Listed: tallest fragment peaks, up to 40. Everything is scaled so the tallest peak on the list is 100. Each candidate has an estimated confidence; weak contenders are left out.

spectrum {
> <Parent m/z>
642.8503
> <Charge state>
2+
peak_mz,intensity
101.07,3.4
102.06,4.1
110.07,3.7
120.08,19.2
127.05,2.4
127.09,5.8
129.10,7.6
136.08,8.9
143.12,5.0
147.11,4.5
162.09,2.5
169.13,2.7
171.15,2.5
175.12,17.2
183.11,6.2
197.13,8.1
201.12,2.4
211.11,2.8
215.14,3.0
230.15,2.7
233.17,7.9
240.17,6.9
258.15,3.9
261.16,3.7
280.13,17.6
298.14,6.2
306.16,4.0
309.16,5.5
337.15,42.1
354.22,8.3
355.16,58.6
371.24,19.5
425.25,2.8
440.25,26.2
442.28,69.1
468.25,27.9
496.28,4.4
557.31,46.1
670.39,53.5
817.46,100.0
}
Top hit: (-17.03)-QVSGLFLDAPVR
Posterior probability: 0.99
Other possibilities: none
Mods: cyclisation to pyroglutamate on the N-terminus | Formula: C59H93N15O17 | Calculated mass: 1283.6874 Da | Mass error: -1.0 ppm | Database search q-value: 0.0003 | Protein: Autoinducer 2 import ATP-binding protein LsrA (lsrA, A0AB37VG97) | Taxon: Enterobacter cloacae | Observed mass: 1283.686 Da
Peak annotations:
101.07,Imm-Q
120.08,Imm-F
169.13,internal PV-CO
175.12,y1
183.11,a2
197.13,internal PV
211.11,b2
233.17,internal LF-CO
258.15,internal SGL
261.16,internal LF
280.13,b3-H2O
298.14,b3
337.15,b4-H2O
354.22,y3-NH3
355.16,b4
371.24,y3
425.25,y4-NH3
440.25,a5
442.28,y4
468.25,b5
557.31,y5
670.39,y6
817.46,y7

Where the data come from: This sample is of Enterobacter cloacae origin. Sample conditions: strain: ATCC 23355; material: cell lysate; extract: streptavidin enrichment of click-labelled proteins. Enzymatic digestion was performed using trypsin. Acquired on Q Exactive Plus. Fragments with a clear isotope pattern were recalculated as singly charged ions.